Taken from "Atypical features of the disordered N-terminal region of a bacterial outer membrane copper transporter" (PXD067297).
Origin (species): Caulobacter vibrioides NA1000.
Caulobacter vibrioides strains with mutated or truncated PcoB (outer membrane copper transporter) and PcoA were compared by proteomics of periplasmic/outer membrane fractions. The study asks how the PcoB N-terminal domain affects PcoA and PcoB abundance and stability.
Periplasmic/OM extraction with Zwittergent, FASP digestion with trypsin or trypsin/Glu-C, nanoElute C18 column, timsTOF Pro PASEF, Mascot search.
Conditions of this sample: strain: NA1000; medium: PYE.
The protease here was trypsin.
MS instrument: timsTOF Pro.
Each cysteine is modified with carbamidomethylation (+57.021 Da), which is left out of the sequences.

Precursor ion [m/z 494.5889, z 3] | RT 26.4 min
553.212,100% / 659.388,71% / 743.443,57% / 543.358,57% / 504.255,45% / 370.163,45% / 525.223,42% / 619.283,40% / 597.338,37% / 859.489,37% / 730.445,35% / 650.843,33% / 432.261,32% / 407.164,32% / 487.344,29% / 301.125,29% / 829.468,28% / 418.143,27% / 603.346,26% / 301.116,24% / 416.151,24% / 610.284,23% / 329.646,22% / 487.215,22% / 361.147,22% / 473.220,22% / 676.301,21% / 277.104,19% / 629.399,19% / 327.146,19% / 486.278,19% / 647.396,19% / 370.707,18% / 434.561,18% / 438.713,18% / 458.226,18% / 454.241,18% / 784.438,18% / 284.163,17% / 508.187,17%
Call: YHDHVSPTIWVK
Assignment confidence: 50%
Next best: none found
Identified fragments: b_4+ = 553.212 | y_6+ = 743.443 | b_6++ = 370.163 | internal PTIWV = 597.338 | y_11-H2O++ = 650.843 | y_3+ = 432.261 | b_2+ = 301.125 | b_3+ = 416.151